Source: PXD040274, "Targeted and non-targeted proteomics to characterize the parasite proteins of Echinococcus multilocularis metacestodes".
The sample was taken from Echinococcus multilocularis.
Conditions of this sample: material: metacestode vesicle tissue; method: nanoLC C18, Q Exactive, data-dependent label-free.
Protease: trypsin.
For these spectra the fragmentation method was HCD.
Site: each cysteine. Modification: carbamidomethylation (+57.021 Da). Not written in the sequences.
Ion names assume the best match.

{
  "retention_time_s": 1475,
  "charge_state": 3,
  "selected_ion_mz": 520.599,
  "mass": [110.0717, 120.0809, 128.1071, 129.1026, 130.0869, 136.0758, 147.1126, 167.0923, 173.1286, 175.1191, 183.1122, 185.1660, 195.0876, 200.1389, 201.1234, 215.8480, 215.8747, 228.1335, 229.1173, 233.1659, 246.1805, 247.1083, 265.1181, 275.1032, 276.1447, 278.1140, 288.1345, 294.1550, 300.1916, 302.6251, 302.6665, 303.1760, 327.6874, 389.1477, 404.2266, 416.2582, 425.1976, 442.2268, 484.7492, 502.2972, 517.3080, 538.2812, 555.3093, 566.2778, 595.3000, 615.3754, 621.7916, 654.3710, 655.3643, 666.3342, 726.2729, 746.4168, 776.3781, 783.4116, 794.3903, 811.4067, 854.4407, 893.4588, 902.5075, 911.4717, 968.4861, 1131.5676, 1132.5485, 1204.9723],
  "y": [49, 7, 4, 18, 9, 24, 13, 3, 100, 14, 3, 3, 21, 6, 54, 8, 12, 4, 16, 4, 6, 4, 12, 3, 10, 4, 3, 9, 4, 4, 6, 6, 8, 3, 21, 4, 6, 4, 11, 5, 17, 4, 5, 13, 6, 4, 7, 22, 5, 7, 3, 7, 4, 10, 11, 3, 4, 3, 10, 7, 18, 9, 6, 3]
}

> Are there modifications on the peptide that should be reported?
No, there is none to report.

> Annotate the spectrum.
175.12 y1, 303.18 y2, 404.23 y3, 517.31 y4, 654.37 y5, 327.69 y5^2, 783.41 y6, 854.44 y7, 911.47 y8, 968.49 y9, 484.75 y9^2, 1131.57 y10, 566.28 y10^2, 201.12 b2, 300.19 b3, 893.46 y8-18, 621.79 y11-18^2, 183.11 b2-18, 173.13 a2, 229.12 internal VE, 278.11 internal YGG, 110.07 imm H, 136.08 imm Y

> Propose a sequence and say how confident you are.
SLVEYGGAEHLTQR - 99%
Likely also present: HGVMIGAQVK (2+), giving 147.11 y1, 195.09 b2, 246.18 y2, 294.16 b3, 425.20 b4, 502.30 y5, 538.28 b5, 595.30 b6, 666.33 b7, 902.51 y9